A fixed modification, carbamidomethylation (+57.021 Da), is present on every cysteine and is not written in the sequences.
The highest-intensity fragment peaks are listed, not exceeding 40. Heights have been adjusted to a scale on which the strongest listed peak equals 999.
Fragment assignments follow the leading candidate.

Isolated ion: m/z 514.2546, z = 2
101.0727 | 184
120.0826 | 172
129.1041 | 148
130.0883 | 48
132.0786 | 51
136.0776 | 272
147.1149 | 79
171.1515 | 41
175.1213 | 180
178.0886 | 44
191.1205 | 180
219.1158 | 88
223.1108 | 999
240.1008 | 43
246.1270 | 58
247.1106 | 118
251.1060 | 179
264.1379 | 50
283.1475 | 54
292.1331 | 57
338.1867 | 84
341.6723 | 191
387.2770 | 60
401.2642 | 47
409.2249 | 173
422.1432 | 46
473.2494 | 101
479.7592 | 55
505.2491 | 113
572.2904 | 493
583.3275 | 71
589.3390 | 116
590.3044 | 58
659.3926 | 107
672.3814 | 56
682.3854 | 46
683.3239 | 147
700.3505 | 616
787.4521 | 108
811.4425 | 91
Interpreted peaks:
175.12	y1 +R
387.28	y3 +IV
589.34	y5 +SD
292.13	b2 +QY
422.14	b3-NH3
101.07	a1
264.14	a2
505.25	p-H2O 2+
136.08	immonium Y
Sequence: QYM[Oxidation]SDIVR, probability 0.98
Formula: C43H70N12O15S | Calculated mass: 1026.4804 Da | Precursor error: +13.8 ppm | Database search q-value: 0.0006 | Protein: DNA polymerase I (polA, A0AAW9K2K1) | Location: 758-765

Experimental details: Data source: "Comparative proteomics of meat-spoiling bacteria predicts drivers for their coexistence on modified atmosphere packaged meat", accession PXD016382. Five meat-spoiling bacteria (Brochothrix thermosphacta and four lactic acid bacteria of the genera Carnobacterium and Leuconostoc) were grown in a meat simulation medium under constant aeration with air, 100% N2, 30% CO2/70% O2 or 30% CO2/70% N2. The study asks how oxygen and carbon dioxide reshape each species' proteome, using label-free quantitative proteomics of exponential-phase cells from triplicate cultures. Sample details: material: bacterial cells; medium: meat simulation medium; time: exponential growth phase. Proteins were cut into peptides with trypsin. Peptides were fragmented with HCD and the spectra were recorded on Q Exactive HF-X.